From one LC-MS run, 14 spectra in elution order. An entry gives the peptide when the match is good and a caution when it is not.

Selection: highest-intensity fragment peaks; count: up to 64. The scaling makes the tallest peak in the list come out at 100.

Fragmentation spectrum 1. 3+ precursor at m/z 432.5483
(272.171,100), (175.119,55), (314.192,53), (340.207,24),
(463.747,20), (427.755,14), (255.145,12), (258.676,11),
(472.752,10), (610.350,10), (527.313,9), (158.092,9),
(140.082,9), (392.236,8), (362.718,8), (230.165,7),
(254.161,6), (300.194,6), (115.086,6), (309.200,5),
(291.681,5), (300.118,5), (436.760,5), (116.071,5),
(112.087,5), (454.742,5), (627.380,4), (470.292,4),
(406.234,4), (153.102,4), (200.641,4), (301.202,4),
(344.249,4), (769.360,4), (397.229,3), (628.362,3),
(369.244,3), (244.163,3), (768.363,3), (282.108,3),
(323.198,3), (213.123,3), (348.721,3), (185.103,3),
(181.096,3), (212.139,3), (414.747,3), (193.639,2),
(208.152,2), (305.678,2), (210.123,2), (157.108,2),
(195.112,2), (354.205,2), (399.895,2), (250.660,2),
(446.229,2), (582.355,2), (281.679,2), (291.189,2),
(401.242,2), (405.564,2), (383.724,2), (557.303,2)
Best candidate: (tmt)-RTGT(ph)PSDPR
Estimated probability: 0.80
Not ruled out: (tmt)-RTGTPS(ph)DPR, probability 0.15
The fragments leave the site open.
From protein: Catenin delta-1 (CTNND1, O60716)
Neutral mass: 1294.623 Da
Ions assigned (top candidate): 112.087 -> R-17 immonium; 157.108 -> y1-18; 158.092 -> y1-17; 175.119 -> y1; 193.639 -> b1^2; 244.163 -> b2^2; 254.161 -> y2-18; 255.145 -> y2-17; 272.171 -> y2; 282.108 -> int PSD-18; 300.118 -> int PSD; 314.192 -> b4-98^2; 362.718 -> b5-98^2; 399.895 -> p-98^3; 406.234 -> b6-98^2; 463.747 -> b7-98^2; 470.292 -> b2-17; 527.313 -> b3-17; 627.380 -> b4-98

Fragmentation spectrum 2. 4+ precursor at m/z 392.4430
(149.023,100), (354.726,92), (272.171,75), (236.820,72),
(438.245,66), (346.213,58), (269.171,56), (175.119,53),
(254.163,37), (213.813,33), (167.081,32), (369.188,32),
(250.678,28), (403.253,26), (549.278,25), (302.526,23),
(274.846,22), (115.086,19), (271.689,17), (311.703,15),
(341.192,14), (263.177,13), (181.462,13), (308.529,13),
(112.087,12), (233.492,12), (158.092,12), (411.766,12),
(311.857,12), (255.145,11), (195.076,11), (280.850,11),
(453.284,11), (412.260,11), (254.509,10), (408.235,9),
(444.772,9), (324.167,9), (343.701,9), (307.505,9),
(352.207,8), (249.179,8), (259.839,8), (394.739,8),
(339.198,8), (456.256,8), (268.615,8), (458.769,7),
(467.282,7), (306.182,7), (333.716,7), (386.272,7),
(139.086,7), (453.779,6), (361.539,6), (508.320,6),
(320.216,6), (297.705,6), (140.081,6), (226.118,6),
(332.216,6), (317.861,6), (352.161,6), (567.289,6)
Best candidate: (tmt)-RRPS(ph)PQPS(ph)PR
Estimated probability: 0.99
Mods: a TMT 6/10/11-plex tag on the N-terminus, phosphorylation on S4 and phosphorylation on S8
Chemical formula: C57[13C]4H106N21[15N]O22P2
Monoisotopic mass: 1565.7432 Da
Bond coverage: 6 of 9
From protein: Serine/arginine repetitive matrix protein 2 (SRRM2, Q9UQ35)
Neutral mass: 1565.743 Da
Order not fixed by the main ion series: S4-Q6, P7-S8
Ions assigned: 112.087 -> R-17 immonium; 158.092 -> y1-17; 175.119 -> y1; 181.462 -> b2^3; 213.813 -> b3^3; 254.163 -> y2-18; 255.145 -> y2-17; 263.177 -> b2-17^2; 268.615 -> y4^2; 271.689 -> b2^2; 272.171 -> y2; 311.703 -> b3-17^2; 320.216 -> b3^2; 341.192 -> y3-98; 354.726 -> b4-98^2; 386.272 -> b1; 403.253 -> b5-98^2; 438.245 -> y4-98; 467.282 -> b6-98^2

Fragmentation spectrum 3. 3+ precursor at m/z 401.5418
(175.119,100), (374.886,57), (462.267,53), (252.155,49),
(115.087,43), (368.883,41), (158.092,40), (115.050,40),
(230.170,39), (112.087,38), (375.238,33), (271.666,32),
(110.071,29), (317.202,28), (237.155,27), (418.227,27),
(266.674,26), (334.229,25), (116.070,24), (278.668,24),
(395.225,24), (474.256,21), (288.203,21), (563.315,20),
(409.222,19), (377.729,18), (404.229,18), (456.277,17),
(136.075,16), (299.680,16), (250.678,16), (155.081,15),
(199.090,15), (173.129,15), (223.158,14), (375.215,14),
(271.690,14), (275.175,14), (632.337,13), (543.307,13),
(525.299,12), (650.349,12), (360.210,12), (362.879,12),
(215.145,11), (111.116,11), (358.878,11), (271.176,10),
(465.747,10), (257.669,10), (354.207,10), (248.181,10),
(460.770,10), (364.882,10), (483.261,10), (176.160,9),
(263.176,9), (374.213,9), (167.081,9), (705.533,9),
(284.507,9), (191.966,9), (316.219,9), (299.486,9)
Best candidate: (tmt)-SRS(ph)TSSLR
Estimated probability: 0.95
Mods: a TMT 6/10/11-plex tag on the N-terminus and phosphorylation on S3
Chemical formula: C42[13C]4H85N15[15N]O19P
Monoisotopic mass: 1201.6019 Da
Bond coverage: 7 of 7
From protein: Isoform 9 of 3',5'-cyclic-AMP phosphodiesterase 4D (PDE4D, Q08499-10)
Neutral mass: 1201.604 Da
Order not fixed by the main ion series: none
Ions assigned: 112.087 -> R-17 immonium; 158.092 -> y1-17; 175.119 -> y1; 230.170 -> whole tag; 237.155 -> b2^2; 271.176 -> y2-17; 271.666 -> b3-98^2; 288.203 -> y2; 317.202 -> b1; 368.883 -> p-98^3; 375.238 -> y3; 409.222 -> b6-98^2; 456.277 -> b2-17; 462.267 -> y4; 563.315 -> y5; 632.337 -> y6-98

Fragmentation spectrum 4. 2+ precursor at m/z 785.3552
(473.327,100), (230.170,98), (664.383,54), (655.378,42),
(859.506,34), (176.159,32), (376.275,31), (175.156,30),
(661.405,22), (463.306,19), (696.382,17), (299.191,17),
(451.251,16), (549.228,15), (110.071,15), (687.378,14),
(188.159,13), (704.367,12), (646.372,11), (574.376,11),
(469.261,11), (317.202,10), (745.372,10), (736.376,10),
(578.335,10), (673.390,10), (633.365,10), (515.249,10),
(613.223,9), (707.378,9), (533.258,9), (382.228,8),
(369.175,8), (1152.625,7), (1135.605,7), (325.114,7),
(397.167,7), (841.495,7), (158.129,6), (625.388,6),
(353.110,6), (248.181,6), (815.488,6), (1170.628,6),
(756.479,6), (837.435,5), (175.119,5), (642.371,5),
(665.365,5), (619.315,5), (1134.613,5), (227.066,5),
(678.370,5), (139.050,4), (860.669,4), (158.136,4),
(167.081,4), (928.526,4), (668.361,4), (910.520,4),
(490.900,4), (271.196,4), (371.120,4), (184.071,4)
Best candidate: (tmt)-S(ph)M(ox)S(ph)PTSTPK(tmt)
Estimated probability: 0.95
Mods: a TMT 6/10/11-plex tag on the N-terminus, phosphorylation on S1, oxidation on M2, phosphorylation on S3 and a TMT 6/10/11-plex tag on K9
Chemical formula: C54[13C]8H108N12[15N]2O26P2S
Monoisotopic mass: 1568.6964 Da
Bond coverage: 6 of 8
From protein: Pre-mRNA cleavage complex 2 protein Pcf11 (PCF11, O94913)
Neutral mass: 1568.696 Da
Order not fixed by the main ion series: M2-S3, P4-T5
Ions assigned: 230.170 -> whole tag; 369.175 -> a1; 376.275 -> y1; 397.167 -> b1; 473.327 -> y2; 574.376 -> y3; 613.223 -> b3-98; 661.405 -> y4; 841.495 -> y6-18; 859.506 -> y6; 928.526 -> y7-98

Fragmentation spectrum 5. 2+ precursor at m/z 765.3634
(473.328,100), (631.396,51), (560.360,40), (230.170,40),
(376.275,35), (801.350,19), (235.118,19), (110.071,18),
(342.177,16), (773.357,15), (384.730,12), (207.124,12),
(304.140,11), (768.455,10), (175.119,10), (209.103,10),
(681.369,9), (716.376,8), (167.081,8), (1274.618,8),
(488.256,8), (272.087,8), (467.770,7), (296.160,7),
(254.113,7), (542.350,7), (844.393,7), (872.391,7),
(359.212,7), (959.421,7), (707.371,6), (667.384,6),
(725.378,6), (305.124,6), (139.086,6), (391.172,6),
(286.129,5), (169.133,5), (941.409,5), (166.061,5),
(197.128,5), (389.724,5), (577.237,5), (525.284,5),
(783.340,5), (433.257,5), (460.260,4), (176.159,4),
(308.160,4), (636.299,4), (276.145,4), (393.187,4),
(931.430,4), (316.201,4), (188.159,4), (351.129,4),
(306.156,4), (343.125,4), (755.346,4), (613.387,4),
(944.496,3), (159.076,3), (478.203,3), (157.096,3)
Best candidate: (tmt)-EEPPS(ph)PPQSPR
Estimated probability: 0.90
Mods: a TMT 6/10/11-plex tag on the N-terminus and phosphorylation on S5
Chemical formula: C60[13C]4H102N16[15N]O24P
Monoisotopic mass: 1528.7126 Da
Bond coverage: 4 of 10
From protein: Heat shock factor protein 1 (HSF1, Q00613)
Neutral mass: 1528.712 Da
Order not fixed by the main ion series: P3-S5, P6-P10
Ions assigned: 175.119 -> y1; 230.170 -> whole tag; 342.177 -> y3-17; 359.212 -> b1; 460.260 -> a2; 488.256 -> b2; 681.369 -> y6; 716.376 -> p-98^2; 944.496 -> y9-98

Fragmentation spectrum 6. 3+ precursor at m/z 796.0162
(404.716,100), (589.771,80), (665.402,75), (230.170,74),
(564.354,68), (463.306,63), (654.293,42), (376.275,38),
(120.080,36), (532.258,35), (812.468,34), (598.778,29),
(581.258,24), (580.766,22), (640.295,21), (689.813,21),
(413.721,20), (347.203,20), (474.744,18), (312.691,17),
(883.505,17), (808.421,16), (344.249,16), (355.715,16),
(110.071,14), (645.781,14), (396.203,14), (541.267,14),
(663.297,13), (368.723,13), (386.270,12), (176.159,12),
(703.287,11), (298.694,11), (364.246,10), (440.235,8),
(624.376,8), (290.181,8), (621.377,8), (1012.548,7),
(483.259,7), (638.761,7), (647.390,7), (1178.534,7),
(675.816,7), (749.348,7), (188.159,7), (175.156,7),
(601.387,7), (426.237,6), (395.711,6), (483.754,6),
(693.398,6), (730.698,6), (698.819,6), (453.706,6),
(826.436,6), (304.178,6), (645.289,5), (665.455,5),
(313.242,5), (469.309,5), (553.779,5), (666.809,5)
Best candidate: (tmt)-RTHS(ph)DAS(ph)DDEAFTTSK(tmt)
Estimated probability: 0.98
Mods: a TMT 6/10/11-plex tag on the N-terminus, phosphorylation on S4, phosphorylation on S7 and a TMT 6/10/11-plex tag on K16
Chemical formula: C87[13C]8H152N24[15N]2O41P2
Monoisotopic mass: 2385.0293 Da
Bond coverage: 10 of 15
From protein: Rho GTPase-activating protein 5 (ARHGAP5, Q13017)
Neutral mass: 2385.027 Da
Order not fixed by the main ion series: T2-H3, S4-D5, A6-D9
Ions assigned: 110.071 -> H immonium; 120.080 -> F immonium; 230.170 -> whole tag; 304.178 -> b3-17^2; 312.691 -> b3^2; 347.203 -> b4-98^2; 376.275 -> y1; 386.270 -> b1; 404.716 -> b5-98^2; 440.235 -> b6-98^2; 453.706 -> b5^2; 463.306 -> y2; 469.309 -> b2-18; 564.354 -> y3; 624.376 -> b3; 638.761 -> b9-98^2; 647.390 -> y4-18; 665.402 -> y4; 693.398 -> b4-98; 703.287 -> b10-98^2; 749.348 -> y12-98^2; 808.421 -> b5-98; 812.468 -> y5; 883.505 -> y6; 1012.548 -> y7

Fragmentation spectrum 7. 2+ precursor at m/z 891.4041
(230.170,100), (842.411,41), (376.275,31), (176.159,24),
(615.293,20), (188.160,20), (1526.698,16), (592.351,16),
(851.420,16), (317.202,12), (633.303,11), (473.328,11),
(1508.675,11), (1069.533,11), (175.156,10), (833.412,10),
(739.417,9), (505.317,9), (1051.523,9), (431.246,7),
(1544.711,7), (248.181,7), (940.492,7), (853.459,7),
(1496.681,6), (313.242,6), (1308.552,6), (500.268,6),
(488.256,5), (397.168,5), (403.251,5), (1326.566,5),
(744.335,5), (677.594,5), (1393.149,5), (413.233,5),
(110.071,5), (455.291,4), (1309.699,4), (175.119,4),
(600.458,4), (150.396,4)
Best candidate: (tmt)-SNS(ph)DESNFSEK(tmt)
Estimated probability: 0.95
Mods: a TMT 6/10/11-plex tag on the N-terminus, phosphorylation on S3 and a TMT 6/10/11-plex tag on K11
Chemical formula: C65[13C]8H115N16[15N]2O31P
Monoisotopic mass: 1780.7922 Da
Bond coverage: 9 of 10
From protein: B-cell lymphoma/leukemia 10 (BCL10, O95999)
Neutral mass: 1780.794 Da
Order not fixed by the main ion series: S3-D4
Ions assigned: 230.170 -> whole tag; 317.202 -> b1; 376.275 -> y1; 403.251 -> a2; 413.233 -> b2-18; 431.246 -> b2; 500.268 -> b3-98; 505.317 -> y2; 592.351 -> y3; 615.293 -> b4-98; 739.417 -> y4; 744.335 -> b5-98; 842.411 -> p-98^2; 853.459 -> y5; 940.492 -> y6; 1051.523 -> y7-18; 1069.533 -> y7; 1308.552 -> b10-98

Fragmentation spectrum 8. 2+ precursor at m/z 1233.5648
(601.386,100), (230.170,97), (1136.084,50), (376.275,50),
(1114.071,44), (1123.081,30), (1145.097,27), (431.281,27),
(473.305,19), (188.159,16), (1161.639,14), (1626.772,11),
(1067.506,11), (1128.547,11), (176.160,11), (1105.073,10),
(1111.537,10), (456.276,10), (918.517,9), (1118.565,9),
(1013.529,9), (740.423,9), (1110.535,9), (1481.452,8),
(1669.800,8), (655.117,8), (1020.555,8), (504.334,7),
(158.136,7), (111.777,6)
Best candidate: (tmt)-SRPTS(ph)EGSDIES(ph)TEPQK(tmt)
Estimated probability: 0.20
Not ruled out: (tmt)-SRPTSEGS(ph)DIES(ph)TEPQK(tmt), probability 0.20; (tmt)-SRPTS(ph)EGSDIEST(ph)EPQK(tmt), probability 0.10; (tmt)-SRPTSEGS(ph)DIEST(ph)EPQK(tmt), probability 0.10
The fragments leave the site open.
Neutral mass: 2465.115 Da
Ions assigned (top candidate): 230.170 -> whole tag; 376.275 -> y1; 456.276 -> b2-17; 473.305 -> b2; 504.334 -> y2; 601.386 -> y3; 740.423 -> b5-98; 1013.529 -> b8-98; 1128.547 -> b9-98

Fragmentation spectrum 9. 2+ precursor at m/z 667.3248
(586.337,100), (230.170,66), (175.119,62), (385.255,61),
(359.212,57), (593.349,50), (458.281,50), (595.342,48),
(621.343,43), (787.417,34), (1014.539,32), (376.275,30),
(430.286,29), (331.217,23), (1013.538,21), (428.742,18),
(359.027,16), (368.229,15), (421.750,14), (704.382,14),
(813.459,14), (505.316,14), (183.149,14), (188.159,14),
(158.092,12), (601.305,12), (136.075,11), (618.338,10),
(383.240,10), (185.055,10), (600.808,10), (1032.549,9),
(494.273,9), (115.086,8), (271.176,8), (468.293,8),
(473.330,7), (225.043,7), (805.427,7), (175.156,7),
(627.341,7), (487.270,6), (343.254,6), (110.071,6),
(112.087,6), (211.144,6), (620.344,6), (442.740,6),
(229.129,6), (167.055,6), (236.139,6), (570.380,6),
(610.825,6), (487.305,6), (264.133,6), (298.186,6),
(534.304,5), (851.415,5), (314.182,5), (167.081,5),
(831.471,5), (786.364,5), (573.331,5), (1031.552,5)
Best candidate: (tmt)-EVYM(ox)T(ph)PLR
Estimated probability: 0.99
Mods: a TMT 6/10/11-plex tag on the N-terminus, oxidation on M4 and phosphorylation on T5
Chemical formula: C53[13C]4H94N12[15N]O19PS
Monoisotopic mass: 1332.6352 Da
Bond coverage: 5 of 7
From protein: Condensin complex subunit 3 (NCAPG, Q9BPX3)
Neutral mass: 1332.635 Da
Order not fixed by the main ion series: M4-T5, P6-L7
Ions assigned: 112.087 -> R-17 immonium; 136.075 -> Y immonium; 158.092 -> y1-17; 175.119 -> y1; 230.170 -> whole tag; 271.176 -> y2-17; 331.217 -> a1; 359.212 -> b1; 368.229 -> y3-17; 385.255 -> y3; 430.286 -> a2; 458.281 -> b2; 468.293 -> y4-98; 593.349 -> a3; 618.338 -> p-98^2; 621.343 -> b3; 704.382 -> b4-64; 851.415 -> b5-98

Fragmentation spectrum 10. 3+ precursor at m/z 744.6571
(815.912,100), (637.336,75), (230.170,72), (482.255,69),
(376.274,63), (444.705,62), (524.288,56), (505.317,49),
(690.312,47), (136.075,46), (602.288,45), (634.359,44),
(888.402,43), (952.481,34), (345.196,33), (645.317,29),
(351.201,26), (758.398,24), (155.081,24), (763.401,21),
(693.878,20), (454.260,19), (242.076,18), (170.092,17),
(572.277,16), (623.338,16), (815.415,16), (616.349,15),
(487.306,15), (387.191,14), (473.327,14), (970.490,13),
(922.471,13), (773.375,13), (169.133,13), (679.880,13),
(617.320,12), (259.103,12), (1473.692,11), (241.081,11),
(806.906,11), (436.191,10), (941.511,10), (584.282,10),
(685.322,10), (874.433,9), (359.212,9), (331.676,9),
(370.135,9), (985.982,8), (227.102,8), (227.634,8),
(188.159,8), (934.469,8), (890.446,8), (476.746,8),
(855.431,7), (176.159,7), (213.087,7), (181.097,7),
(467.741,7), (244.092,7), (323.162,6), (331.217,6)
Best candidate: (tmt)-DHYQDPVPGIT(ph)PS(ph)SSSR
Estimated probability: 0.35
Not ruled out: (tmt)-DHYQDPVPGIT(ph)PSS(ph)SSR, probability 0.20; (tmt)-DHYQDPVPGIT(ph)PSSSS(ph)R, probability 0.15; (tmt)-DHYQDPVPGIT(ph)PSSS(ph)SR, probability 0.15
The fragments leave the site open.
From protein: Transcription elongation factor SPT6 (SUPT6H, Q7KZ85)
Neutral mass: 2230.949 Da
Ions assigned (top candidate): 136.075 -> Y immonium; 230.170 -> whole tag; 323.162 -> b3^2; 345.196 -> b1; 351.201 -> int PVPG; 387.191 -> b4^2; 436.191 -> b5-17^2; 444.705 -> b5^2; 454.260 -> a2; 482.255 -> b2; 602.288 -> y6-98; 617.320 -> a3; 645.317 -> b3; 773.375 -> b4; 888.402 -> b5

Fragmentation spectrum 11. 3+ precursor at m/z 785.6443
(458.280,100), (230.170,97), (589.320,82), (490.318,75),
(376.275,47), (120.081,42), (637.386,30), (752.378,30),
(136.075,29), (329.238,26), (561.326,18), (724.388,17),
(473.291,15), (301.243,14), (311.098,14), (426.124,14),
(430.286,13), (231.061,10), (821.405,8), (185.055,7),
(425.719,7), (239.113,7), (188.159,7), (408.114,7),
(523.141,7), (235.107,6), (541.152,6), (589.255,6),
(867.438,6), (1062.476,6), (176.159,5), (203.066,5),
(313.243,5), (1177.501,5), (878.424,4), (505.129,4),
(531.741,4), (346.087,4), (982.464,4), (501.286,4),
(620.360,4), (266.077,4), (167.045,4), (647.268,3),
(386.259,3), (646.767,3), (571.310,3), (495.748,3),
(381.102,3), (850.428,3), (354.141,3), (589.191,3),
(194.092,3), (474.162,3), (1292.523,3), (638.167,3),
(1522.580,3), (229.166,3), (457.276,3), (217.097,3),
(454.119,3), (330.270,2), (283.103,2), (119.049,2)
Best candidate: (tmt)-VEMYS(ph)GS(ph)DDDDDFNK(tmt)
Estimated probability: 0.99
Mods: a TMT 6/10/11-plex tag on the N-terminus, phosphorylation on S5, phosphorylation on S7 and a TMT 6/10/11-plex tag on K15
Chemical formula: C87[13C]8H143N19[15N]2O42P2S
Monoisotopic mass: 2353.9105 Da
Bond coverage: 9 of 14
From protein: Eukaryotic translation initiation factor 5B (EIF5B, O60841)
Neutral mass: 2353.911 Da
Order not fixed by the main ion series: S5-D9
Ions assigned: 120.081 -> F immonium; 136.075 -> Y immonium; 203.066 -> int DD-28; 230.170 -> whole tag; 231.061 -> int DD; 301.243 -> a1; 329.238 -> b1; 346.087 -> int DDD; 376.275 -> y1; 430.286 -> a2; 458.280 -> b2; 473.291 -> y2-17; 490.318 -> y2; 561.326 -> a3; 571.310 -> b3-18; 589.320 -> b3; 620.360 -> y3-17; 637.386 -> y3; 724.388 -> a4; 752.378 -> b4; 821.405 -> b5-98; 867.438 -> y5; 878.424 -> b6-98; 982.464 -> y6

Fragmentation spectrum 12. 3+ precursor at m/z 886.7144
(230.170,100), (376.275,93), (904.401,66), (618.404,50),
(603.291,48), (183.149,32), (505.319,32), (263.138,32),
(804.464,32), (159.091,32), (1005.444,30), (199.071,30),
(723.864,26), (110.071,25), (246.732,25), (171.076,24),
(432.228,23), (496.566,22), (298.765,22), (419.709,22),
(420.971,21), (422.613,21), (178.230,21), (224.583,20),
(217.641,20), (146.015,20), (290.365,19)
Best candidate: (tmt)-DSGNWDTSGS(ph)ELS(ph)EGELEK(tmt)
Estimated probability: 0.35
Not ruled out: (tmt)-DSGNWDTS(ph)GSELS(ph)EGELEK(tmt), probability 0.35; (tmt)-DSGNWDTS(ph)GS(ph)ELSEGELEK(tmt), probability 0.15
The fragments leave the site open.
From protein: Pre-mRNA-processing factor 40 homolog A (PRPF40A, O75400)
Neutral mass: 2657.121 Da
Ions assigned (top candidate): 159.091 -> W immonium; 230.170 -> whole tag; 376.275 -> y1; 432.228 -> b2; 505.319 -> y2; 603.291 -> b4; 618.404 -> y3; 804.464 -> y5; 904.401 -> b6; 1005.444 -> b7

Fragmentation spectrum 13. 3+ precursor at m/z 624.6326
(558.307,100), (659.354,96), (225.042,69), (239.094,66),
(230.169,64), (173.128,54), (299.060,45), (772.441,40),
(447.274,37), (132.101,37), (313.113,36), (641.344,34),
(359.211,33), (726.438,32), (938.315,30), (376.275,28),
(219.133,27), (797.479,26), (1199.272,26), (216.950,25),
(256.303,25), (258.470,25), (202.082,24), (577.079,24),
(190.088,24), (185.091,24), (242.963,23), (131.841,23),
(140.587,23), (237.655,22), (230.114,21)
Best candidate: (tmt)-EAQTLDS(ph)QIQETSI
Estimated probability: 0.80
Not ruled out: (tmt)-EAQTLDSQIQET(ph)SI, probability 0.10
The fragments leave the site open.
From protein: Microtubule-associated protein 4 (MAP4, P27816)
Neutral mass: 1870.876 Da
Ions assigned (top candidate): 132.101 -> y1; 219.133 -> y2; 230.169 -> whole tag; 359.211 -> b1; 558.307 -> b3; 641.344 -> b4-18; 659.354 -> b4; 772.441 -> b5

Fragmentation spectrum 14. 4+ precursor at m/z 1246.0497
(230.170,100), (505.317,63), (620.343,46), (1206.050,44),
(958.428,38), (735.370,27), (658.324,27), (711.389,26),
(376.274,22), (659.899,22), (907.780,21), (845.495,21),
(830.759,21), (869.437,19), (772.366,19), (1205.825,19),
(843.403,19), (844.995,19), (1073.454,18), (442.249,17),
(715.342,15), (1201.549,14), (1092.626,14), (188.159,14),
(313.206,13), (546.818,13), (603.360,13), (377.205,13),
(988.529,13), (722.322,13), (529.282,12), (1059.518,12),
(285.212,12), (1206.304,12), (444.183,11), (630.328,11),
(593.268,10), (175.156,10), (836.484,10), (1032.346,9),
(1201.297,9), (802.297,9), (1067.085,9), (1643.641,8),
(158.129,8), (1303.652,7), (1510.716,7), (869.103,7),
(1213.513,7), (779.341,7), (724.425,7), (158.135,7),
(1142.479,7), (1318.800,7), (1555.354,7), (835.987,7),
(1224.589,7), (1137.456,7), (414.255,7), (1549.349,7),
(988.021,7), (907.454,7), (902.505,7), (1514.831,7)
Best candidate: (tmt)-M(ox)ESEGGADDS(ph)AEEGDLLDDDDNEDRGDDQLELIK(tmt)DDEK(tmt)
Estimated probability: 0.99
Mods: a TMT 6/10/11-plex tag on the N-terminus, oxidation on M1, phosphorylation on S10, a TMT 6/10/11-plex tag on K34 and a TMT 6/10/11-plex tag on K38
Chemical formula: C189[13C]12H318N48[15N]3O91PS
Monoisotopic mass: 4980.1596 Da
Bond coverage: 19 of 37
From protein: Heterogeneous nuclear ribonucleoproteins C1/C2 (HNRNPC, P07910)
Neutral mass: 4980.170 Da
Order not fixed by the main ion series: E2-E4, G6-D9, S10-D15, L16-D20, N22-D24, G26-D27, Q29-L30
Ions assigned: 230.170 -> whole tag; 376.274 -> y1; 377.205 -> b1; 442.249 -> b2-64; 444.183 -> int DRGD; 505.317 -> y2; 529.282 -> b3-64; 546.818 -> y5^2; 603.360 -> y6^2; 620.343 -> y3; 658.324 -> b4-64; 659.899 -> y7^2; 711.389 -> y14^3; 715.342 -> b5-64; 722.322 -> b4; 724.425 -> y8^2; 735.370 -> y4; 772.366 -> b6-64; 779.341 -> b5; 830.759 -> y17^3; 835.987 -> y10-18^2; 836.484 -> y10-17^2; 843.403 -> b7-64; 844.995 -> y10^2; 845.495 -> y10^2+i; 869.103 -> y18^3; 869.437 -> y18^3+i; 902.505 -> y11^2; 958.428 -> b8-64; 988.529 -> y13^2; 1059.518 -> y23^3; 1073.454 -> b9-64; 1092.626 -> y5; 1137.456 -> b9; 1318.800 -> y7

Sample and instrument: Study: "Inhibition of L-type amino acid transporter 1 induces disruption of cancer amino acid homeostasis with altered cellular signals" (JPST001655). The sample originates from Homo sapiens. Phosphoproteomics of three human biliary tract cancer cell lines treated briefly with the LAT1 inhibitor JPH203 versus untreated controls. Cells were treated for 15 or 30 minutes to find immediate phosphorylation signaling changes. Tryptic phosphopeptides enriched by Fe(III)-IMAC, TMT 10-plex labeled, mixed, high pH C18 fractionated; nano LC-MS/MS on Q Exactive, MS2-based TMT quantitation. Sample details: material: biliary tract cancer cells; strain: KKU-100; time: 30 min; extract: Fe(III)-IMAC phosphopeptide enrichment. Protease: trypsin. Instrument for these spectra: Q Exactive.